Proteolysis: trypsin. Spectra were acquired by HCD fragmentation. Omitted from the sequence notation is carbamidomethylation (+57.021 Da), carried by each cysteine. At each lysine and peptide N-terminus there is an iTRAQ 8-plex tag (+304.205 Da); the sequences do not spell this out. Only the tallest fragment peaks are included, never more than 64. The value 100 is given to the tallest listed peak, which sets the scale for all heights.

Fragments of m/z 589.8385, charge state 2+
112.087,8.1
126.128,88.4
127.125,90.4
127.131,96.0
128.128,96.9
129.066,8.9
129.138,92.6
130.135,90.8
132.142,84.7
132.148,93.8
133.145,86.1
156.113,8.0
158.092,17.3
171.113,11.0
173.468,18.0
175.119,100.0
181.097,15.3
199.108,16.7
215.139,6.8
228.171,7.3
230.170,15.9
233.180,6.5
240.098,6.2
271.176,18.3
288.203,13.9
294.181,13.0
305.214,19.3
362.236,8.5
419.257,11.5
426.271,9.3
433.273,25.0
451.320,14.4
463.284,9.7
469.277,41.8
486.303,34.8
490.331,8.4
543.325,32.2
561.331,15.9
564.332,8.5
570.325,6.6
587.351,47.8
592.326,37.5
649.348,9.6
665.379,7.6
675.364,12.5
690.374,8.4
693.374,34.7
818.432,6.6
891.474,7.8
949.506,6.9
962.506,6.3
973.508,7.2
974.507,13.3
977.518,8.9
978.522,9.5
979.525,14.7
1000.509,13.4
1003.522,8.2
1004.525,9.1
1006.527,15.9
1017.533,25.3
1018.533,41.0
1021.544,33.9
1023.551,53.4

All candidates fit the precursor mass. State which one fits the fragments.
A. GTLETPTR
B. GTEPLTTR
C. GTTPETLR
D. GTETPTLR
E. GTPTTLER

GTETPTLR, candidate D.

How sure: very strong
Peaks accounted for: imm(R-NH3) at 112.087, y1-NH3 at 158.092, y1 at 175.119, y2-NH3 at 271.176, y2 at 288.203, y5++ at 294.181, tag ion at 305.214, b1 at 362.236, b2 at 463.284, y4-NH3 at 469.277, y4 at 486.303, a3 at 564.332, y5-NH3 at 570.325, y5 at 587.351, b3 at 592.326, a4 at 665.379, b4-H2O at 675.364, b4 at 693.374, b6 at 891.474